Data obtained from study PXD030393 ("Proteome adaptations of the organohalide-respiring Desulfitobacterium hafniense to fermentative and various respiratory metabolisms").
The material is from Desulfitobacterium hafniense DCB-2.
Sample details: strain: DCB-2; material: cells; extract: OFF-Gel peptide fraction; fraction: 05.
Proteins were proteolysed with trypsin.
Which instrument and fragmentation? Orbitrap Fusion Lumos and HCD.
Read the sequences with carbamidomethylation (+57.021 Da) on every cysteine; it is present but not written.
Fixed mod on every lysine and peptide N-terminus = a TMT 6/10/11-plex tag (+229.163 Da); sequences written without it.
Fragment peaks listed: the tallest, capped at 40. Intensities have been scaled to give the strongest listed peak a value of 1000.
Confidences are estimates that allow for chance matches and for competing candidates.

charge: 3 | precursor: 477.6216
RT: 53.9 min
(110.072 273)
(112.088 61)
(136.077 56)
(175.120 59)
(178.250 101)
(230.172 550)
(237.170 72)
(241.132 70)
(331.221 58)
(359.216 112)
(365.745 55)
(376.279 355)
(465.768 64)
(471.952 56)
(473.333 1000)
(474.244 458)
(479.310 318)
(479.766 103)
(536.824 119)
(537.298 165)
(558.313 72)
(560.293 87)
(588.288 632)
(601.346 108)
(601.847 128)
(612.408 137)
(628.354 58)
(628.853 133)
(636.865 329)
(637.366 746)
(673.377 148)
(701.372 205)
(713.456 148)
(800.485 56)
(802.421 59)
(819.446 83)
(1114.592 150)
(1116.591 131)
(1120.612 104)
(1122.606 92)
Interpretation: EDNITRPK
Confidence in the match: 99%
Not ruled out: -
Precursor error: +9.4 ppm
Matched intensity: 61%
Bonds covered: 7 of 7
Neutral mass: 1429.843 Da
Matched peaks: y1 at 376.279 | y2 at 473.333 | y2++ at 237.170 | y4++ at 365.745 | y6++ at 479.310 | y7++ at 536.824 | b1 at 359.216 | b2 at 474.244 | b3 at 588.288 | b4 at 701.372 | b5 at 802.421 | b6++ at 479.766 | y3-NH3 at 612.408 | y4-NH3 at 713.456 | a1 at 331.221 | a3 at 560.293 | a4 at 673.377 | Imm-R-NH3 at 112.088 | intact tag at 230.172